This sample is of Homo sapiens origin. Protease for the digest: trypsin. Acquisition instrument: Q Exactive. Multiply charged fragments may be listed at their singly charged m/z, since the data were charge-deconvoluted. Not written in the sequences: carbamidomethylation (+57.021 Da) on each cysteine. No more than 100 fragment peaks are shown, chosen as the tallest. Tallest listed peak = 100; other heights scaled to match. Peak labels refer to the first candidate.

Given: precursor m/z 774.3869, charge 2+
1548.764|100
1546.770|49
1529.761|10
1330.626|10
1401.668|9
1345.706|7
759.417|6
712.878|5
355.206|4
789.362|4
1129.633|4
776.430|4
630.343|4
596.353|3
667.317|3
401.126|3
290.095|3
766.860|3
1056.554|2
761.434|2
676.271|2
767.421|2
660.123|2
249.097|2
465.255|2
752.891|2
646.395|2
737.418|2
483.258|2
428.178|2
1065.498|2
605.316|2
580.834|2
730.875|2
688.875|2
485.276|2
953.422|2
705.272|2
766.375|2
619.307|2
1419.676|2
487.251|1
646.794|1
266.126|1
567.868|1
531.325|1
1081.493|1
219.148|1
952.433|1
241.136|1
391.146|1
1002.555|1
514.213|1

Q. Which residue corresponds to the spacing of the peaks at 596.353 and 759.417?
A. Here the gap is 163.064, a match for tyrosine (Y) with its residue mass of 163.063.

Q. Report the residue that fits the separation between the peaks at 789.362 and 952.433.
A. The two peaks differ by 163.071; this matches tyrosine (Y), residue mass 163.063.

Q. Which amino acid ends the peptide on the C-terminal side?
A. Lysine (K).

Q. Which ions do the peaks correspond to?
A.
y3 +HAK: 355.206
y5 +IQ: 596.353
y6 +Y: 759.417
y9 +KEL: 1129.633
y11 +SE: 1345.706
y12 2+ +D: 730.875
b3 +SDS: 290.095
b6 +EKE: 676.271
b7 +L: 789.362
b8 +Y: 952.433
b9 +I: 1065.498
b11 +QH: 1330.626
b12 +A: 1401.668
y4-H2O: 465.255
b4-H2O: 401.126

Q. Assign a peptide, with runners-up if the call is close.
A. SDSEKELYIQHAK (prob. 0.99)